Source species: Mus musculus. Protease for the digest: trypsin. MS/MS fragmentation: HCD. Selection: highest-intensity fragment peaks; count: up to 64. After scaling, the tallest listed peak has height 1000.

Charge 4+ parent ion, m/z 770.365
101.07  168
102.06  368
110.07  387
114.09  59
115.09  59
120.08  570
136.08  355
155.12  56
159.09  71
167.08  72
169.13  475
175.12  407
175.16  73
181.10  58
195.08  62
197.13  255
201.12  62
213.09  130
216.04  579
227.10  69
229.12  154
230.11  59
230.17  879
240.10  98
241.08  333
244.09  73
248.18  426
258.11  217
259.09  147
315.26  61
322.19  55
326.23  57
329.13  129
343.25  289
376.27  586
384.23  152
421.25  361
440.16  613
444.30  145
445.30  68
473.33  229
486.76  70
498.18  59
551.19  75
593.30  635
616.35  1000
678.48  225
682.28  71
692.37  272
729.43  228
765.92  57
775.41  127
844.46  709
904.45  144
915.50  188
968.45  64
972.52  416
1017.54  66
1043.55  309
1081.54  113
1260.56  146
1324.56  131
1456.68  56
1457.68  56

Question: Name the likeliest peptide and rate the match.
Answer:
  [TMT6plex]-ITGDLDAGAQEEEPVY[Phospho]IEM[Oxidation]VGDVFR | 99%

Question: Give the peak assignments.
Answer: 175.12 (y1); 322.19 (y2); 421.25 (y3); 593.30 (y5); 692.37 (y6); 968.45 (y8); 1081.54 (y9); 1324.56 (y10); 343.25 (b1); 444.30 (b2); 616.35 (b4); 729.43 (b5); 844.46 (b6); 915.50 (b7); 972.52 (b8); 1043.55 (b9); 775.41 (y7-CH4SO); 904.45 (y8-CH4SO); 1017.54 (y9-CH4SO); 1456.68 (y12-CH4SO); 315.26 (a1); 473.33 (a3); 169.13 (internal-PV-CO); 197.13 (internal-PV); 201.12 (internal-DL-CO); 227.10 (internal-EP); 229.12 (internal-DL); 230.11 (internal-QE-CO); 240.10 (internal-QE-H2O); 241.08 (internal-EE-H2O); 244.09 (internal-DAG); 258.11 (internal-QE); 259.09 (internal-EE); 440.16 (internal-PVY[Phospho]); 682.28 (internal-PVY[Phospho]IE); 101.07 (imm Q); 102.06 (imm E); 120.08 (imm F); 136.08 (imm Y); 216.04 (imm Y(ph)); 230.17 (intact tag); 1457.68 (y12-CH4SO M+1)

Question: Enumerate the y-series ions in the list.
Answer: y1, y2, y3, y5, y6, y8, y9 and y10.

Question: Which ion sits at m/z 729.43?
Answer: m/z 729.43 = b5; the first 5 residues (ITGDL), charge 1+.

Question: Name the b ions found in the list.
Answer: b1, b2, b4, b5, b6, b7, b8 and b9.